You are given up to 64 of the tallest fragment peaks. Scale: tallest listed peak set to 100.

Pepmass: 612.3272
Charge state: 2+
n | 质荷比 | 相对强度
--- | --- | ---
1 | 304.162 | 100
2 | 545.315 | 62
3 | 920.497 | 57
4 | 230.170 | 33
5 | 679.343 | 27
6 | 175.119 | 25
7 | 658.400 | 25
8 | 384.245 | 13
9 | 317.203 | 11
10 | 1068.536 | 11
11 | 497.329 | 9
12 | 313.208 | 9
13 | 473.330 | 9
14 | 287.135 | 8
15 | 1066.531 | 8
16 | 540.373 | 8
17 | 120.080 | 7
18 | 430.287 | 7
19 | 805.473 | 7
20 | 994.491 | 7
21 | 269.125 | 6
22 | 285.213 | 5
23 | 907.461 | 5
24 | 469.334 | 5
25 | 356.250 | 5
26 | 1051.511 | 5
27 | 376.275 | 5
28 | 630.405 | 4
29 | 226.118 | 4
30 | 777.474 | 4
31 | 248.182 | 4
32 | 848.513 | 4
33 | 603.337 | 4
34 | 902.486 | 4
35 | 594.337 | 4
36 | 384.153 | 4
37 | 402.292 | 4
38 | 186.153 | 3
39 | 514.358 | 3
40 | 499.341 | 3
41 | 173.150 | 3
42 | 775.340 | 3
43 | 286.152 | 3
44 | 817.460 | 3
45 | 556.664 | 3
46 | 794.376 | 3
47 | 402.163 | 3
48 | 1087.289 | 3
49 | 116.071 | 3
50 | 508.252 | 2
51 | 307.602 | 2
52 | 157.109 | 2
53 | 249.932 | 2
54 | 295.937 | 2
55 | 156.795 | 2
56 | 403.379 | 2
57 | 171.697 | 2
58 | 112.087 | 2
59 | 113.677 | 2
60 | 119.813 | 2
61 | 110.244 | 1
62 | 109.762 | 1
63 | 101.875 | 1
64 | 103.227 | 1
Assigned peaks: 112.09 -> immonium R-NH3; 120.08 -> immonium F; 157.11 -> y1-H2O; 175.12 -> y1; 230.17 -> tag ion; 286.15 -> y2-H2O; 287.14 -> y2-NH3; 304.16 -> y2; 317.20 -> b1; 402.16 -> y3-NH3; 402.29 -> a2; 430.29 -> b2; 545.32 -> b3; 630.41 -> a4; 658.40 -> b4; 679.34 -> y5; 777.47 -> a5; 794.38 -> y6; 805.47 -> b5; 902.49 -> b6-H2O; 907.46 -> y7; 920.50 -> b6
Match: [TMT6plex]-SLDIFDER (99%)
Calculated monoisotopic mass: 1222.6397 Da
Mass error: +0.2 ppm
Matched intensity: 69%
Organism: Canis lupus
Precursor neutral mass: 1222.640 Da
Order not fixed by the main ion series: none

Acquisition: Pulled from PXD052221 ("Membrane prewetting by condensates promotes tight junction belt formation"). Sample species: Canis lupus familiaris. Conditions of this sample: strain: MDCK-II. Enzymatic digestion was performed using trypsin. For these measurements the instrument was Orbitrap Fusion Lumos.